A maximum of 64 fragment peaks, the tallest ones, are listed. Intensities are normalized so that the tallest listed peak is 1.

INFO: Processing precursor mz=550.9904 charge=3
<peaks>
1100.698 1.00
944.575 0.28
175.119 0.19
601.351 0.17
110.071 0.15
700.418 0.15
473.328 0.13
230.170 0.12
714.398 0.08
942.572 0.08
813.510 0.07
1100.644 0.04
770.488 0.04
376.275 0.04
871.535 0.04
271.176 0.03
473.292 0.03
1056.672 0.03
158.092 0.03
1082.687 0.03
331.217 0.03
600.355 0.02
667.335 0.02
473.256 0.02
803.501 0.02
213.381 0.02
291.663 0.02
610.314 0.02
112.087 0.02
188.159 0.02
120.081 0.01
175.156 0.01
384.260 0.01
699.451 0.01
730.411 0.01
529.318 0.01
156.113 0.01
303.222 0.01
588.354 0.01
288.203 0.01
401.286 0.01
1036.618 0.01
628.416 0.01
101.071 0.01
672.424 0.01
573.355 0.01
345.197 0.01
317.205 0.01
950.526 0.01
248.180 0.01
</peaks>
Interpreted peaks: y1 +K(tmt) = 376.28, y2 +P = 473.33, y3 +D = 588.35, b3 +(tmt)-VEA = 529.32, b4 +A = 600.36, b5 +N = 714.40, b7 +VH = 950.53, H immonium = 110.07, intact tag = 230.17
Call: (tmt)-VEAANVHIDPK(tmt)
Estimated probability: 0.90
Modifications: a TMT 6/10/11-plex tag on the N-terminus and a TMT 6/10/11-plex tag on K11
Molecular formula: C68[13C]8H125N17[15N]2O21
Calculated monoisotopic mass: 1649.9507 Da
From protein: Cadherin-11 (CDH11, P55287)
Location: 347-357
Observed mass: 1649.949 Da
Stretches of unproven order: V1-A3, V6-H7

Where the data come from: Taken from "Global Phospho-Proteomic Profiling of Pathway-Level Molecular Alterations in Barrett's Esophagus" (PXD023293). The biological source of the sample is Homo sapiens. Recorded for this sample: material: esophageal biopsy; multiplexed: Barrett's esophagus, paired adjacent normal and non-Barrett's control biopsies. The proteins were cleaved with trypsin. Measured on Q Exactive HF-X. Multiply charged fragments may be listed at their singly charged m/z, since the data were charge-deconvoluted.